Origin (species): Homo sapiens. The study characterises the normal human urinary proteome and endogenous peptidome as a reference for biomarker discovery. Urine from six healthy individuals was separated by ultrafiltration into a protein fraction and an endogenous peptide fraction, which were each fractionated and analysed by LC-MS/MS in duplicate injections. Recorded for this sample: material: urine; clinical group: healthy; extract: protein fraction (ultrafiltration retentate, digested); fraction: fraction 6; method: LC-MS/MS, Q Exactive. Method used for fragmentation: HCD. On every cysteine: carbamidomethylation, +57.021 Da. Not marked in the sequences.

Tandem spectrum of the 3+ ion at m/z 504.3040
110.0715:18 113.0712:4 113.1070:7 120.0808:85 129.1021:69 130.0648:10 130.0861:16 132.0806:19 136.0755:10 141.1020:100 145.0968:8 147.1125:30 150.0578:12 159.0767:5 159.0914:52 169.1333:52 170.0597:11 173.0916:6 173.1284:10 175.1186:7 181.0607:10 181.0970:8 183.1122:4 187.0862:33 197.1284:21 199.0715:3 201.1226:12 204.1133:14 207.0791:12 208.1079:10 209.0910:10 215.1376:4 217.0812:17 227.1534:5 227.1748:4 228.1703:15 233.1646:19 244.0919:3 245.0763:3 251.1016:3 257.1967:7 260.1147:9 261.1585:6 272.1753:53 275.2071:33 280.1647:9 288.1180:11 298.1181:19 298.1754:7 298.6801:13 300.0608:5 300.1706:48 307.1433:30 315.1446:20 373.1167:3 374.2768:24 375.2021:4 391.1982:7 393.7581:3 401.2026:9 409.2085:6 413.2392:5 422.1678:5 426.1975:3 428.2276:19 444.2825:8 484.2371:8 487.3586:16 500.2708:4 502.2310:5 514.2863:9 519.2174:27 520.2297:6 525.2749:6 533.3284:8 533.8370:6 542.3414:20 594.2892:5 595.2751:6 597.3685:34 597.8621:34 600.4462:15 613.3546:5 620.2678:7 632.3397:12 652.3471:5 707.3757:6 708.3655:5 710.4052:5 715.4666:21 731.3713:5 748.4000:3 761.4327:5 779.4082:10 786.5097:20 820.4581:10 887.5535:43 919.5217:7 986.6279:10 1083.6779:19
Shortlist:
1) LWQPVTADLIVKK, 99%
Chemical formula: C72H119N17O18
Error: -1.1 ppm
Share of listed intensity explained: 45%
Protein match: Carboxypeptidase B2 (CPB2, Q96IY4)
Residues: 53-65
Neutral mass: 1509.890 Da
Fragment matches:
  129.1021 y1-H2O
  272.1753 a2
  159.0914 W immonium
  300.1706 b2
  887.5535 y8
  597.3685 y11-H2O²⁺
  597.8621 y11-NH3²⁺
  275.2071 y2
  147.1125 y1
  374.2768 y3
  715.4666 y6
  542.3414 y10²⁺
  786.5097 y7
  1083.6779 y10
  428.2276 b3
  487.3586 y4
  130.0861 y1-NH3
  600.4462 y5
  288.1180 int. TAD
  986.6279 y9
  779.4082 b7-NH3
  401.2026 int. TADL
  280.1647 int. PVT-H2O
  444.2825 y8²⁺
  484.2371 int. PVTAD
  533.3284 y10-H2O²⁺
  298.1754 int. PVT
  257.1967 y2-H2O
  533.8370 y10-NH3²⁺
  525.2749 b4
  707.3757 b6-H2O
  413.2392 int. ADLI
  708.3655 b6-NH3
  393.7581 y7²⁺